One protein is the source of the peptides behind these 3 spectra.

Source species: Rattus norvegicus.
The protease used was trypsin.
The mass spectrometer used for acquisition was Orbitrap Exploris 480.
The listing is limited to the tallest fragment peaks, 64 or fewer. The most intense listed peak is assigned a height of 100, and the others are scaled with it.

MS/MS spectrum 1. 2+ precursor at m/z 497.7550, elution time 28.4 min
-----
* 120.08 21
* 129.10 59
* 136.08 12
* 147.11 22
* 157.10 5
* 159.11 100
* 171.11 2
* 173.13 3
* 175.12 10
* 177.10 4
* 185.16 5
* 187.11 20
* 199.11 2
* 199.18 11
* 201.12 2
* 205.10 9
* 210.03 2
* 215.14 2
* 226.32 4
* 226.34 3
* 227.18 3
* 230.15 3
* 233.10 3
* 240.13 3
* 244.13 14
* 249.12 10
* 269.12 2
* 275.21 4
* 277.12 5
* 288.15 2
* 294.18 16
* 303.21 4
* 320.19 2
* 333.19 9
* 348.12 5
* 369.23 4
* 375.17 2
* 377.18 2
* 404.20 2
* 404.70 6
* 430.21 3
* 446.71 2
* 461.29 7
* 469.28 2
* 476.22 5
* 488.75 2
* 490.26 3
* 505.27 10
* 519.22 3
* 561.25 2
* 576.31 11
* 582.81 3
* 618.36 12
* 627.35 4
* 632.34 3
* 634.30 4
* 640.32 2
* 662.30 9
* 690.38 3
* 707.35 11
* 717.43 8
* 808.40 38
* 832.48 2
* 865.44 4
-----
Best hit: SVTMDKWK
Conf.: 0.99
Alternative assignments: none close
Ion assignments: {"129.10": "y1-H2O", "147.11": "y1", "159.11": "a2", "173.13": "internal VT-CO", "187.11": "b2", "201.12": "internal VT", "205.10": "internal TM-CO", "233.10": "internal TM", "244.13": "internal DK", "288.15": "b3", "333.19": "y2", "348.12": "internal TMD", "375.17": "internal MDK", "404.70": "y6++", "430.21": "internal DKW", "461.29": "y3", "476.22": "internal TMDK", "488.75": "p-H2O++", "561.25": "internal MDKW", "576.31": "y4", "707.35": "y5", "808.40": "y6"}

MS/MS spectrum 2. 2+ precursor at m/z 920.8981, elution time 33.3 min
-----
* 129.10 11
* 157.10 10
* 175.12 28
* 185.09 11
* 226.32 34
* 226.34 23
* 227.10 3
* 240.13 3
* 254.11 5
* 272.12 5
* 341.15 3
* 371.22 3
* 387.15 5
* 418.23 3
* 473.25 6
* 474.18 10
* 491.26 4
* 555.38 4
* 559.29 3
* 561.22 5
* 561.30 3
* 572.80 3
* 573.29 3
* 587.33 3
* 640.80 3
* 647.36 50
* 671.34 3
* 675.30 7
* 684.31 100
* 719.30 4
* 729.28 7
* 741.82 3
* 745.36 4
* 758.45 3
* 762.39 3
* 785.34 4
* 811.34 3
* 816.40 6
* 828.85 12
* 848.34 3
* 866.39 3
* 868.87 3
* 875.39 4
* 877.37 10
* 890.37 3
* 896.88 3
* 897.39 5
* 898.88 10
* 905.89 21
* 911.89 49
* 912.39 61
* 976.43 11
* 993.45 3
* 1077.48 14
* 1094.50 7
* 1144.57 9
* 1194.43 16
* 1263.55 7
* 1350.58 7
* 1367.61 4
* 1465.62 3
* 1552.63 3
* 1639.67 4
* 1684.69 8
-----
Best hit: SPSSDSWTC[+57.0215]ADASTGRR
Conf.: 0.99
Alternative assignments: none close
Ion assignments: {"157.10": "a2", "175.12": "y1", "185.09": "b2", "254.11": "b3-H2O", "272.12": "b3", "341.15": "b4-H2O", "371.22": "y3-NH3", "387.15": "internal PSSD", "474.18": "b5", "559.29": "y5-NH3", "561.22": "b6", "640.80": "y11++", "647.36": "y6", "675.30": "y12-H2O++", "684.31": "y12++", "729.28": "b7-H2O", "741.82": "y13++", "745.36": "y7-NH3", "762.39": "y7", "785.34": "y14++", "816.40": "y8-NH3", "828.85": "y15++", "848.34": "b8", "868.87": "y16-NH3++", "877.37": "y16++", "911.89": "p-H2O++", "912.39": "p-NH3++", "976.43": "y9-NH3", "993.45": "y9", "1077.48": "y10-NH3", "1094.50": "y10", "1194.43": "b11", "1263.55": "y11-NH3", "1350.58": "y12-NH3", "1367.61": "y12", "1465.62": "y13-NH3", "1639.67": "y15-NH3"}

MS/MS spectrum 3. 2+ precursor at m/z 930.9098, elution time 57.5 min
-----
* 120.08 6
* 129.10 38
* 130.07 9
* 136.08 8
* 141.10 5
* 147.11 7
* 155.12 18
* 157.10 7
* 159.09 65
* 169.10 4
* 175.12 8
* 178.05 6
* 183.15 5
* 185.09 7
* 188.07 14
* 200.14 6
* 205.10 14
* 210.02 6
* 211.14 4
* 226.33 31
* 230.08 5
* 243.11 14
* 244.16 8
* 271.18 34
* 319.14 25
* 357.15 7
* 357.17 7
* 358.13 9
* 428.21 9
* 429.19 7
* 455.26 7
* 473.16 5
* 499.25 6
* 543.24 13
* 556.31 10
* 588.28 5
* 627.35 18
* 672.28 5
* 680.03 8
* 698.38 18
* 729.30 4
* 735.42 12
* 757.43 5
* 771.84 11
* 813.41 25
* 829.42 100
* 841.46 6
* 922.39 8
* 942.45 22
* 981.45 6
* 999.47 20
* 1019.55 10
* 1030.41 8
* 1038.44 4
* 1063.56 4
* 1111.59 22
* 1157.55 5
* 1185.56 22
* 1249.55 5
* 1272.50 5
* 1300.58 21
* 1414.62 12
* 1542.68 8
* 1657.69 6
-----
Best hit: KAAPSTAADEGWDNQNW
Conf.: 0.99
Alternative assignments: none close
Ion assignments: {"141.10": "internal AP-CO", "157.10": "internal PS-CO", "159.09": "immonium W", "169.10": "internal AP", "185.09": "internal PS", "200.14": "b2", "205.10": "y1", "230.08": "internal DN", "243.11": "internal NQ", "271.18": "b3", "319.14": "y2", "357.15": "internal NQN", "357.17": "internal APST", "358.13": "internal DNQ", "428.21": "internal PSTAA", "429.19": "y3-H2O", "455.26": "b5", "543.24": "internal PSTAAD", "556.31": "b6", "627.35": "b7", "698.38": "b8", "771.84": "b15++", "813.41": "b9", "922.39": "p-NH3++", "942.45": "b10", "999.47": "b11", "1030.41": "y8-H2O", "1185.56": "b12", "1300.58": "b13", "1414.62": "b14", "1542.68": "b15"}

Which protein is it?
ADP-ribosylation factor GTPase-activating protein 1 (Arfgap1, Q62848).

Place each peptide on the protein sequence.
SVTMDKWK (61-68), SPSSDSWTCADASTGRR (342-358), KAAPSTAADEGWDNQNW (399-415).

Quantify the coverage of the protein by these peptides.
Residues covered: 42; residues in the protein: 415; coverage: 10%.